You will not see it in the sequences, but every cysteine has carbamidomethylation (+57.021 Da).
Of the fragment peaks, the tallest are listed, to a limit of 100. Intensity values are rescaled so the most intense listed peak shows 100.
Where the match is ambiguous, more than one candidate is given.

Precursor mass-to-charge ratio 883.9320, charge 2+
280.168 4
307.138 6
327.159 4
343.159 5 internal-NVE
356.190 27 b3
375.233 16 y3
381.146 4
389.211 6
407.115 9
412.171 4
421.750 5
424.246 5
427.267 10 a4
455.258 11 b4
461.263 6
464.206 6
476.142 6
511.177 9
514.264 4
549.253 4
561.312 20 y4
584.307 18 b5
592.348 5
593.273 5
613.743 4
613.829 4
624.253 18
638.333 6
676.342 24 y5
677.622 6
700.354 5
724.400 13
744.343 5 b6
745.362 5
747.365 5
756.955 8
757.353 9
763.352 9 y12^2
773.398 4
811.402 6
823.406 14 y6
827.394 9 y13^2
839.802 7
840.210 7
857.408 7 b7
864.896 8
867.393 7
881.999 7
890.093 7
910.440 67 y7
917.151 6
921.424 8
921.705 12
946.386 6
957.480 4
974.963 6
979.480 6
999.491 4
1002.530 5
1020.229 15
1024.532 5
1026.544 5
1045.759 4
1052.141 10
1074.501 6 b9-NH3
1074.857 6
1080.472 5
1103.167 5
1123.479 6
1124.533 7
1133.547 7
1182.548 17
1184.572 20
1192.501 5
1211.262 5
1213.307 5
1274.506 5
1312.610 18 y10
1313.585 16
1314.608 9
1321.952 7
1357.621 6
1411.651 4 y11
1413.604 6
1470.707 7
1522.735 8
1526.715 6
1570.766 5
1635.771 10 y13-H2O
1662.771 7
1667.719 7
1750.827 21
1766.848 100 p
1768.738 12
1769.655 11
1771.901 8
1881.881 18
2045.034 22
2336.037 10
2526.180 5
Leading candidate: LQNVECLSFDWISR
Posterior probability: 99%
Molecular formula: C78H119N21O24S
Calculated monoisotopic mass: 1765.8458 Da
Precursor error: +2.1 ppm
Share of listed intensity explained: 38%
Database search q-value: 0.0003
Source protein: Low-density lipoprotein receptor-related protein 2 (Lrp2, A2ARV4)
Location: 782-795
Stretches of unproven order: I12-R14

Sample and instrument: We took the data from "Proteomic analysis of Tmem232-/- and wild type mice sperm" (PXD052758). Species of origin: Mus musculus. Experimental condition: material: sperm from caudal epididymis; time: 8 weeks old; multiplexed genotypes: Tmem232 knockout and wild type. Digestion was done with trypsin. MS used: timsTOF Pro. Processing: isotope clusters collapsed and converted to charge 1; other peaks left as measured.